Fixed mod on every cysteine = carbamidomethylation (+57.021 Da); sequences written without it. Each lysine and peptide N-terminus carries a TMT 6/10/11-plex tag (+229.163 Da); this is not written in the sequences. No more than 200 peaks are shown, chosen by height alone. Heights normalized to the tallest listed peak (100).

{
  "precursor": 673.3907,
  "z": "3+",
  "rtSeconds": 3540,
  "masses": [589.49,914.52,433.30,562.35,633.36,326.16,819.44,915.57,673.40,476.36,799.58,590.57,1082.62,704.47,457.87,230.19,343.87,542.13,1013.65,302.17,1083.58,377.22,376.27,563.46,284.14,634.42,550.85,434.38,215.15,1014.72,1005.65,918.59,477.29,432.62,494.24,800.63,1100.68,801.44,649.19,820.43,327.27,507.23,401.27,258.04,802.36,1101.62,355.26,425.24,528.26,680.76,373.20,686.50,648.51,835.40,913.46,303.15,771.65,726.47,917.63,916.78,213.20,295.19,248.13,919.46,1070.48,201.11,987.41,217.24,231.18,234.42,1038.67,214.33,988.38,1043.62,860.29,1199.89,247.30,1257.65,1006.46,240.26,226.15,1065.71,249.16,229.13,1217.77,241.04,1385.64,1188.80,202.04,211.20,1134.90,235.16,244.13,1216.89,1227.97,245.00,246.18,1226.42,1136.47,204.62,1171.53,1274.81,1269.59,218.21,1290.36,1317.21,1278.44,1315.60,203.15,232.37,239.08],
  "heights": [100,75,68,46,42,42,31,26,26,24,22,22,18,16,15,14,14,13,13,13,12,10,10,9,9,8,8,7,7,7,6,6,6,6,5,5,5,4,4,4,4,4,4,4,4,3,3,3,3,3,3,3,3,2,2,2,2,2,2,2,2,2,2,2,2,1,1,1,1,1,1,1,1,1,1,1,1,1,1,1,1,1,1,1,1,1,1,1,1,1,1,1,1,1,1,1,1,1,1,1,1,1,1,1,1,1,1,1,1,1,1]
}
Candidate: FVLPLDVSVDAAEGK
Confidence: confident, 99%
Modifications: only the fixed ones
Formula: C87[13C]8H154N18[15N]2O27
Calculated monoisotopic mass: 2017.1501 Da
Explained intensity: 76%
Backbone bonds with an ion: 13 of 14
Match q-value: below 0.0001
Protein match: Carotenoid-cleaving dioxygenase, mitochondrial (Bco2, Q99NF1)
Protein positions: 364-378
Organism: Mus musculus
Observed mass: 2017.150 Da
Order taken from the database: P4-L5
Identified fragments: 589.49 = b3, 914.52 = b6, 433.30 = y2, 562.35 = y3, 633.36 = y4, 819.44 = y6, 915.57 = b6 iso1, 476.36 = b2, 799.58 = b5, 590.57 = b3 iso1, 1082.62 = b8-H2O, 704.47 = y5, 457.87 = b6^2, 343.87 = b4^2 or y5-H2O^2, 542.13 = b8-H2O^2, 1013.65 = b7, 1083.58 = b8-H2O iso1, 377.22 = b1, 376.27 = y1, 563.46 = y3 iso1, 634.42 = y4 iso1, 550.85 = b8^2, 434.38 = y2 iso1, 1014.72 = b7 iso1, 1005.65 = y8, 918.59 = y7, 477.29 = b2 iso1, 494.24 = y8-H2O^2, 800.63 = b5 iso1, 1100.68 = b8, 820.43 = y6 iso1, 507.23 = b7^2, 1101.62 = b8 iso1, 919.46 = y7 iso1, 1006.46 = y8 iso1

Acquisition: Sample source (organism): Mus musculus. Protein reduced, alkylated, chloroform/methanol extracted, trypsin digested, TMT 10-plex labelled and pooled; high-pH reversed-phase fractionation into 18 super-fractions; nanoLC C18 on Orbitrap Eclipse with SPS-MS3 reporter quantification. The proteins had been digested by trypsin. Instrument: Orbitrap Eclipse. Fragments were measured at unit resolution, so match them within 0.5 m/z.